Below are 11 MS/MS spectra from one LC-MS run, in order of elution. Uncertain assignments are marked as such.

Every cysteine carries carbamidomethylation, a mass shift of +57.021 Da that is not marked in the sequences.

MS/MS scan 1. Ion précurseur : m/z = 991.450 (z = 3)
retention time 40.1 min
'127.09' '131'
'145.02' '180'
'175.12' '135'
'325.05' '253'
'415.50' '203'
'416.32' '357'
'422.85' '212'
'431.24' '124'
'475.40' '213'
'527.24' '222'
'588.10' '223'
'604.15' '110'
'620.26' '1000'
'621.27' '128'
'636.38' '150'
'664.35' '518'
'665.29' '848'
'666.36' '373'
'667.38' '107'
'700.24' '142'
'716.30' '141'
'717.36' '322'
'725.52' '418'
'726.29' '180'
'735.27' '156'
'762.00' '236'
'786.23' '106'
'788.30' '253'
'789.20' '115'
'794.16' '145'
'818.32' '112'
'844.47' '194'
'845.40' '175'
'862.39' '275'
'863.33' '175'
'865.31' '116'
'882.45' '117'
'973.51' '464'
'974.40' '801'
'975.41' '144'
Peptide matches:
#1 RPTTAHPTPCQSDPSETENAEPHQQR as its M+1 isotope, very likely
Calculated mass: 2970.3275 Da
Cleavages seen: 9 of 25
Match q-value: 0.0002
Assigned peaks: {"y1": 175.12, "y3": 431.24, "b5": 527.24, "a6": 636.38, "b6": 664.35, "y5": 665.29, "y5 iso1": 666.36, "b13-18^2": 716.30, "b13^2": 725.52, "y13^2": 762.00, "y6": 794.16, "b8-18": 844.47, "b8": 862.39, "b8 iso1": 863.33, "y7": 865.31}

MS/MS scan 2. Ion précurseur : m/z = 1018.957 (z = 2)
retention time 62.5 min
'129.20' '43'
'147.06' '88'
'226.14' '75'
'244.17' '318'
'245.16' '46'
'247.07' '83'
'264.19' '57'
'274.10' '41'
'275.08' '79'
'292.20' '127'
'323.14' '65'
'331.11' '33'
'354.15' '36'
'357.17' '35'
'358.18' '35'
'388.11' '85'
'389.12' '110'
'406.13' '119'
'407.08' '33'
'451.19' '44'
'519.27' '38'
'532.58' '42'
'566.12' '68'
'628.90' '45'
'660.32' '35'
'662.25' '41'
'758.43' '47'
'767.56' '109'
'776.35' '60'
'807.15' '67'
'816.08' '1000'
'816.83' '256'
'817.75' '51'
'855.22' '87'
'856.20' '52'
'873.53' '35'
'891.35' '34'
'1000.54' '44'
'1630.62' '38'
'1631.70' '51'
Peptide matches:
#1 QYNPPQQDSSDACSTLPK as its M+1 isotope, near certain
Calculated mass: 2034.8953 Da
Cleavages seen: 8 of 17
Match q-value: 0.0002
Assigned peaks: {"y1-18": 129.20, "y1": 147.06, "y2-18": 226.14, "y2": 244.17, "a2": 264.19, "b2-18": 274.10, "b2-17": 275.08, "b2": 292.20, "y3": 357.17, "b3-18": 388.11, "b3-17": 389.12, "b3": 406.13, "b3 iso1": 407.08, "y14^2": 767.56, "y7": 776.35, "y15^2": 816.08, "y8": 891.35, "y15": 1630.62}

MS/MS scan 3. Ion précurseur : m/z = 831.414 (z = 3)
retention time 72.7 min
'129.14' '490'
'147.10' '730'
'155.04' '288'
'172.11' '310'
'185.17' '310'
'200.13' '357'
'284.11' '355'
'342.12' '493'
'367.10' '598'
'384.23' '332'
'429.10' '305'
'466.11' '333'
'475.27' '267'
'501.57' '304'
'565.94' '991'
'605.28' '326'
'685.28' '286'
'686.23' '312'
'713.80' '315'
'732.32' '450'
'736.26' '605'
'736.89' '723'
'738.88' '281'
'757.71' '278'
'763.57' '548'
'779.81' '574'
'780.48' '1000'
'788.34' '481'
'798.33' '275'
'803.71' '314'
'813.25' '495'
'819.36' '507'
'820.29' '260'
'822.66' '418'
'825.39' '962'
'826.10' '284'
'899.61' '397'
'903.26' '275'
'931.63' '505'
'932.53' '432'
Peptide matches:
#1 QATTVEGM[Oxidation]VSPEDPTLSKEGLSAK as its M+1 isotope, near certain
Calculated mass: 2490.2159 Da
Cleavages seen: 11 of 23
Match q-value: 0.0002
Assigned peaks: {"y1-18": 129.14, "y1": 147.10, "a2": 172.11, "b2": 200.13, "b4-18": 384.23, "y5": 475.27, "y11^2": 565.94, "y7": 732.32, "y14^2": 736.26, "y15^2": 779.81, "y8": 819.36, "y8 iso1": 820.29, "prec-18^3": 825.39, "y17^2": 903.26, "y18^2": 931.63, "y9": 932.53}

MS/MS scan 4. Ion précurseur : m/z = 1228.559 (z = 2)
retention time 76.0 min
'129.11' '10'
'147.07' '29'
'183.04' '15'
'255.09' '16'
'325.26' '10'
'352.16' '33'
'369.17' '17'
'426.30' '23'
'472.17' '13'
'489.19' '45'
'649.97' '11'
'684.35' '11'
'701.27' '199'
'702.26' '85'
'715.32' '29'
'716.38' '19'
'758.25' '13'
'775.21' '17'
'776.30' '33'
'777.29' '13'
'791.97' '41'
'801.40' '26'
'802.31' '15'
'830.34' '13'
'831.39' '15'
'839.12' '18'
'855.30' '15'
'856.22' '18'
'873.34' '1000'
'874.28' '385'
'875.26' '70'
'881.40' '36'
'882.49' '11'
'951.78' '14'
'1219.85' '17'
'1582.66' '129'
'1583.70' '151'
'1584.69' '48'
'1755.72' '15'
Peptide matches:
#1 FGQRPDGDPPECASPEAFAGPPR as its M+1 isotope, very likely
Calculated mass: 2454.1023 Da
Cleavages seen: 6 of 22
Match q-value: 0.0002
Assigned peaks: {"y3-17": 352.16, "y3": 369.17, "y4": 426.30, "b4-17": 472.17, "b4": 489.19, "b6": 701.27, "b6 iso1": 702.26, "y7": 715.32, "y15^2": 791.97, "b8-18": 855.30, "b8": 873.34, "b8 iso1": 874.28, "y15": 1582.66, "a15": 1583.70}

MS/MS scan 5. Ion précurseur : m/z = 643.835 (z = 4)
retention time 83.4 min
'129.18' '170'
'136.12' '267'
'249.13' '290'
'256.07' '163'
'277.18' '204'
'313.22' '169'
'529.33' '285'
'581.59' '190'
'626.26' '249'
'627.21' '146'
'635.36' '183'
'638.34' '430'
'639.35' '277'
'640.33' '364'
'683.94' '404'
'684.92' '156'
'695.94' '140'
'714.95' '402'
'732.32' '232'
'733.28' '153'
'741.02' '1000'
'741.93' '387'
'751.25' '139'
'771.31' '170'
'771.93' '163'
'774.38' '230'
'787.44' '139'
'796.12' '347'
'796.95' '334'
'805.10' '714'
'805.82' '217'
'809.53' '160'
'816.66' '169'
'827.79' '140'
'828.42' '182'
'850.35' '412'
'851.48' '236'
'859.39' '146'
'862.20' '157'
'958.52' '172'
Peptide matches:
#1 KALPIDPDIQNSSEENRLFTQR as its M+1 isotope, very likely
Calculated mass: 2570.3089 Da
Cleavages seen: 6 of 21
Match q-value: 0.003
Assigned peaks: {"b3": 313.22, "b6": 638.34, "y10^2": 640.33, "y11^2 or y17^3": 683.94, "y12^2": 741.02, "y13-18^2": 796.12, "y13^2": 805.10, "b8": 850.35, "b8 iso1": 851.48, "y16-18^2": 958.52}

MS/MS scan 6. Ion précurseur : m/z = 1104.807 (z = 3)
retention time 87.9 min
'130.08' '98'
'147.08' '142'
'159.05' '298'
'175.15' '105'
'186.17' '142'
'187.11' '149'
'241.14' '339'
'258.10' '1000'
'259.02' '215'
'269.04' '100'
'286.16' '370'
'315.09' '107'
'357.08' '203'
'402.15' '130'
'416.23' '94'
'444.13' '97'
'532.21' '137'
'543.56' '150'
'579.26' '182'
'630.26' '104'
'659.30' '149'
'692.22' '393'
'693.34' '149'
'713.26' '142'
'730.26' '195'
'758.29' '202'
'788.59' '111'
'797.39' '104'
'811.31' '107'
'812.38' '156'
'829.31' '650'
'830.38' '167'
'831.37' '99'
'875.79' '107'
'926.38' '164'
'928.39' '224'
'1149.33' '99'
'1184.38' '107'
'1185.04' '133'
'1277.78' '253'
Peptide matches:
#1 WVASGEQWAVDACTSCSCVAGTVHCQTQR as its M+1 isotope, near certain
Calculated mass: 3310.4012 Da
Cleavages seen: 14 of 28
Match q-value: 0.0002
Assigned peaks: {"imm(W)": 159.05, "y1": 175.15, "a2": 258.10, "b2": 286.16, "b3": 357.08, "b4": 444.13, "y4": 532.21, "y10^2": 579.26, "b6": 630.26, "y5": 692.22, "y5 iso1": 693.34, "a7": 730.26, "b7": 758.29, "y6-18": 811.31, "y6-17": 812.38, "y6": 829.31, "y6 iso1": 830.38, "y15^2": 875.79, "y16^2 or b8-18": 926.38, "y7": 928.39, "y20^2": 1149.33, "y21^2": 1184.38, "y22^2": 1277.78}

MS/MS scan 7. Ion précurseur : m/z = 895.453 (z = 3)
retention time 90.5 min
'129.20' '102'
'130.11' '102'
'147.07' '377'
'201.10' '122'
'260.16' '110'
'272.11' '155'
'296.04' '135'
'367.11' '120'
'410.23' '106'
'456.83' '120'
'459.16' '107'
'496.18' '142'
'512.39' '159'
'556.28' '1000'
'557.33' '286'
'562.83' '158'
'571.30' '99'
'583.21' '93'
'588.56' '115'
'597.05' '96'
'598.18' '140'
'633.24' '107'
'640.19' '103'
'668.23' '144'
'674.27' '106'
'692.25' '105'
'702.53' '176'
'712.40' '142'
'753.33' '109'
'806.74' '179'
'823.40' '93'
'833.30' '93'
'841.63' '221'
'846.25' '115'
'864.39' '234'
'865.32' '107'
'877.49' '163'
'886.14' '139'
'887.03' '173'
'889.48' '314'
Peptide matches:
#1 QPSAESGLAAETSAVSQDLEGVPPSKK as its M+1 isotope, very likely
Calculated mass: 2682.3348 Da
Cleavages seen: 5 of 26
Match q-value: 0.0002
Assigned peaks: {"y1": 147.07, "b3-17": 296.04, "b4-17": 367.11, "y4": 459.16, "b5-17": 496.18, "y5": 556.28, "y5 iso1": 557.33, "b6-17": 583.21, "b7-17": 640.19, "y13^2": 692.25, "y7": 712.40, "b8-17": 753.33, "b9-18 or y8-18": 823.40, "prec-18^3": 889.48}

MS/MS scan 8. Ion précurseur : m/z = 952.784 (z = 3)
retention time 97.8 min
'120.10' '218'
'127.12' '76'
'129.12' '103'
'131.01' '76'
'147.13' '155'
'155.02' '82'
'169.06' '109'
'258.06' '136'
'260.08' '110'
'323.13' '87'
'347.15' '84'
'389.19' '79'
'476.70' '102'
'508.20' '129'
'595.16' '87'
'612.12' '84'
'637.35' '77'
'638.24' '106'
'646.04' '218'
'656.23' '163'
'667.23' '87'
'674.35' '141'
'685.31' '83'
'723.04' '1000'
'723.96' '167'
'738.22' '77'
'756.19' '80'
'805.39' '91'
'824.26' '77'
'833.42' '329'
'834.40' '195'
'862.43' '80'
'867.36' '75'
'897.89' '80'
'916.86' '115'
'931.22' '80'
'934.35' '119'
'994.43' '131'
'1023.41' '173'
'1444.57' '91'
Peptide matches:
#1 FAGAATHPAQAPCMPGPACEPVETFLK as its M+1 isotope, near certain
Calculated mass: 2854.3241 Da
Cleavages seen: 14 of 26
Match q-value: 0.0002
Assigned peaks: {"imm(F)": 120.10, "y2^2": 131.01, "y1": 147.13, "b3-18": 258.06, "y2": 260.08, "b4": 347.15, "y3-18": 389.19, "b10^2": 476.70, "y4": 508.20, "y5": 637.35, "b7-18": 638.24, "y11^2": 646.04, "b7": 656.23, "y12^2": 674.35, "y13^2": 723.04, "b9": 824.26, "y7": 833.42, "y7 iso1": 834.40, "b18^2": 867.36, "y16^2": 916.86, "b10-18": 934.35, "b11": 1023.41, "y13": 1444.57}

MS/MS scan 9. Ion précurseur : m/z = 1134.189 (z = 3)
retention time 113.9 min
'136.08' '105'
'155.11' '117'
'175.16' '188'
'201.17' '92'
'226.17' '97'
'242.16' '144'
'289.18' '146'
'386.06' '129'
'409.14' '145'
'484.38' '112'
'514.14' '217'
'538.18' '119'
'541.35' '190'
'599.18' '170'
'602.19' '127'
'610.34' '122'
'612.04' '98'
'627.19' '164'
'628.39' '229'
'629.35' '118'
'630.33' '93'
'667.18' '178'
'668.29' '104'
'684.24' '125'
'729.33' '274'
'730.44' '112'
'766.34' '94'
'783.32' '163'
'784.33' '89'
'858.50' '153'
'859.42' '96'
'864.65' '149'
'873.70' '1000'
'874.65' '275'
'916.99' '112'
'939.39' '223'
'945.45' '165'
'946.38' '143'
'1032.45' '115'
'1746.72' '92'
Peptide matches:
#1 QILAEEVCNYMESSPGACQISSSETSGPLVR as its M+1 isotope, very likely
Calculated mass: 3398.5429 Da
Cleavages seen: 13 of 30
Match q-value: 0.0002
Assigned peaks: {"imm(Y)": 136.08, "y1": 175.16, "b2": 242.16, "y4": 484.38, "y5": 541.35, "y6-18": 610.34, "y6": 628.39, "y6 iso1": 629.35, "b6": 684.24, "y7": 729.33, "y7 iso1": 730.44, "b7-17": 766.34, "b7": 783.32, "b7 iso1": 784.33, "y8": 858.50, "y8 iso1": 859.42, "y17-18^2": 864.65, "y17^2": 873.70, "y18^2": 916.99, "y9": 945.45, "y10": 1032.45}

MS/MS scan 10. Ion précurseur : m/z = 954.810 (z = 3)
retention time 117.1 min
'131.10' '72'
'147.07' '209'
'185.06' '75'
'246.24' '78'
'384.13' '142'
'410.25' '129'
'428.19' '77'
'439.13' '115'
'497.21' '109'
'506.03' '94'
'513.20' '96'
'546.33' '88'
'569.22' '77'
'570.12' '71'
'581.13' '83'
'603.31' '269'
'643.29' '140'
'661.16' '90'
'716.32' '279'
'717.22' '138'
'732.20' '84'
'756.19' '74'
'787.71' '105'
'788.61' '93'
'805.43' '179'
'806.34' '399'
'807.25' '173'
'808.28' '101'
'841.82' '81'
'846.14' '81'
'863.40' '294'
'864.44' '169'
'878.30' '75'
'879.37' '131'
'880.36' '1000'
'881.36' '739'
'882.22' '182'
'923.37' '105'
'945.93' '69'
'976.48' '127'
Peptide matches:
#1 GGLSLLSQADSEEPSAQGSALFLGGNEVK as its M+1 isotope, very likely
Calculated mass: 2860.4090 Da
Cleavages seen: 9 of 28
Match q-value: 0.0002
Assigned peaks: {"y1": 147.07, "y2": 246.24, "b5-18": 410.25, "b5": 428.19, "y5": 546.33, "y6": 603.31, "y7": 716.32, "y7 iso1": 717.22, "y16^2": 787.71, "y8": 863.40, "y9": 976.48}

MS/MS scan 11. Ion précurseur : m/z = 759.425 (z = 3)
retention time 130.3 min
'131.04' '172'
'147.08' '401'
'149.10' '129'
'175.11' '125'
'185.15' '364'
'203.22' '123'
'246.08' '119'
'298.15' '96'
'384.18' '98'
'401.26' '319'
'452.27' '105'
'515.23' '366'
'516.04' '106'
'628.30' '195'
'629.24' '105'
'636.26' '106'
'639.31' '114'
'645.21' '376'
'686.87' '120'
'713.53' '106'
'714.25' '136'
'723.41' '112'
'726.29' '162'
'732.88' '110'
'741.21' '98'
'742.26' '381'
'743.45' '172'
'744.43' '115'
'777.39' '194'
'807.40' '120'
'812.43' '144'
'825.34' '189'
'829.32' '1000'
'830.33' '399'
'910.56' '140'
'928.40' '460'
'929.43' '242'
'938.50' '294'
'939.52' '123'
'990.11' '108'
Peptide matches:
#1 IAIPGLAGAGN[Deamidated]SVLLVSNLNPER, long shot
#2 IAIPGLAGAGNSVLLVSN[Deamidated]LNPER, long shot
Localization is not certain.
Assigned peaks (best match): {"y1": 175.11, "b2": 185.15, "b3": 298.15, "y3-17": 384.18, "y3": 401.26, "b5": 452.27, "y4": 515.23, "y4 iso1": 516.04, "y5": 628.30, "y5 iso1": 629.24, "b7": 636.26, "y6": 742.26, "y6 iso1": 743.45, "b18^2": 825.34, "y7": 829.32, "y7 iso1": 830.33, "y8": 928.40, "y8 iso1": 929.43, "b20^2": 938.50, "y20^2": 990.11}

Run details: The biological material was derived from Mus musculus. The sample: material: foetal testis; time: embryonic day 16.5; genotype: Spocd1 HA-tagged (Spocd1HA/+); treatment: benzonase; extract: anti-HA immunoprecipitation. Protease used: trypsin. Instrument and fragmentation method: Orbitrap Fusion Lumos, HCD. The fragment scans are low resolution (about ±0.5 m/z).